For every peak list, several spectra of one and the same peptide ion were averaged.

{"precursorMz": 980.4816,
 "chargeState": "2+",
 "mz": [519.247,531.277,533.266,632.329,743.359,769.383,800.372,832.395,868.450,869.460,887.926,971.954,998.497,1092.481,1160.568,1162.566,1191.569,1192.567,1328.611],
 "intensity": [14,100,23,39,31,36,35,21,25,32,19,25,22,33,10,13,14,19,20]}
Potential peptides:
- NAIYAVHVEYGPDPASTR	90%
Mods: none | Formula: C87H130N24O28 | Cleavages seen: 8 of 17 | Order not fixed by the main ion series: N1-A2, I3-A5, E9-Y10, P12-D13, P14-R18
Fragment annotation:
531.28,y5
533.27,b5
632.33,b6
743.36,y7
769.38,b7
800.37,y8
868.45,b8
887.93,y16++
971.95,p-NH3++
1092.48,y10
1160.57,b10
1191.57,y11
1192.57,y11 isotope
1328.61,y12

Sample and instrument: Sampled organism(s): Zea mays. MS2 fragmentation method: CID.